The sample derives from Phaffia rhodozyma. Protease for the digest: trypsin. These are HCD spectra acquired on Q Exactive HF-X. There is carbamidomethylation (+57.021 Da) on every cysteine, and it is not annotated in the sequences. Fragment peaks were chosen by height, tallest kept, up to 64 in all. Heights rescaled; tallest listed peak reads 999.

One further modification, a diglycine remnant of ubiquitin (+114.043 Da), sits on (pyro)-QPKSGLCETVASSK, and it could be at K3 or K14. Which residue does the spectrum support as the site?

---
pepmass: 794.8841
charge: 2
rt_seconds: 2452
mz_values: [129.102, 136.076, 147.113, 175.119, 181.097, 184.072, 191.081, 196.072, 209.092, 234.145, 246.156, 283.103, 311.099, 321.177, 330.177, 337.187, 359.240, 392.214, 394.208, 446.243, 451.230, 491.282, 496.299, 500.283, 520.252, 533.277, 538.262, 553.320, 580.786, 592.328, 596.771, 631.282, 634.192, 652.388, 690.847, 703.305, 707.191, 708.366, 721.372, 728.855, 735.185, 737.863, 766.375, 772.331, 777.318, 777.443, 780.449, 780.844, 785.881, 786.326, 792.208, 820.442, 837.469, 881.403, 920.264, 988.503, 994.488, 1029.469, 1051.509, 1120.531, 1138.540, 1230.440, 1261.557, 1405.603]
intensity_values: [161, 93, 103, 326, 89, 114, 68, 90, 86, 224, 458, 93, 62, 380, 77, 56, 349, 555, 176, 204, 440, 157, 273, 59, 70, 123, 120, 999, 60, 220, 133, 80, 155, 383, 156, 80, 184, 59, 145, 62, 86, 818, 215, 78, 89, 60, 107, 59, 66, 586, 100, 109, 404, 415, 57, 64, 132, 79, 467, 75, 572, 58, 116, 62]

(pyro)-QPK(gg)SGLCETVASSK, modified at K3. Agreement with y4 at 392.214, y10 at 1051.509 and y11 at 1138.540 is found for K3 but not for K14.

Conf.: very strong
Assignments: 129.102 [y1-H2O], 147.113 [y1], 181.097 [a2], 191.081 [b2-H2O], 209.092 [b2], 234.145 [y2], 321.177 [y3], 392.214 [y4], 451.230 [b3], 491.282 [y5], 500.283 [internal-K(gg)SGL], 520.252 [b4-H2O], 538.262 [b4], 592.328 [y6], 690.847 [y12²⁺], 708.366 [b6], 721.372 [y7], 785.881 [parent-H2O²⁺], 881.403 [y8], 994.488 [y9], 1051.509 [y10], 1120.531 [y11-H2O], 1138.540 [y11]